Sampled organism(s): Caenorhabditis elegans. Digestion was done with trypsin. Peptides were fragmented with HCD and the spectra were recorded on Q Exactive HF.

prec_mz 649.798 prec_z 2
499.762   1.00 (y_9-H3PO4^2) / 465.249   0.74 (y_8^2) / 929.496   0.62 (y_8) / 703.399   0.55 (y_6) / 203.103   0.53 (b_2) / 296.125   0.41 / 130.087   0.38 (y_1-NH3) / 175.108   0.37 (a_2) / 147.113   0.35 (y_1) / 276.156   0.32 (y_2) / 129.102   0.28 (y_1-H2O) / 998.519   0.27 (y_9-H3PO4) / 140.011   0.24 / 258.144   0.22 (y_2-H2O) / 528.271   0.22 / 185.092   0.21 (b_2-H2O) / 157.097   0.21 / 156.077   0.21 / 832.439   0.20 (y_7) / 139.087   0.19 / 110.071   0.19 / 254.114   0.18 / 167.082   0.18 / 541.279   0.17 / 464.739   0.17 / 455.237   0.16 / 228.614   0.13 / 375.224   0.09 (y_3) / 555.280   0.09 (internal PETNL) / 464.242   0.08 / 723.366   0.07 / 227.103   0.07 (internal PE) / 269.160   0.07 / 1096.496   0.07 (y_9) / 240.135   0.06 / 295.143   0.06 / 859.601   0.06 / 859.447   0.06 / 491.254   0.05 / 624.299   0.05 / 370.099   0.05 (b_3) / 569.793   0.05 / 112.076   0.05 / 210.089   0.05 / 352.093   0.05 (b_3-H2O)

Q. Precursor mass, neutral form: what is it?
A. Multiplying (m/z − 1.00728) by 2 gives a neutral mass of 1297.581 Da.

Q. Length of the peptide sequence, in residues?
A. 11 residues.

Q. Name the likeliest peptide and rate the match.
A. TTS(+79.97)PETNLVEK
How sure: firm, 99%

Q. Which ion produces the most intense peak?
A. The peak at m/z 499.762 is assigned to y_9-H3PO4^2, which represents the last 9 residues (SPETNLVEK), charge 2+ after loss of phosphoric acid.

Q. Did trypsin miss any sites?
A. No missed cleavages.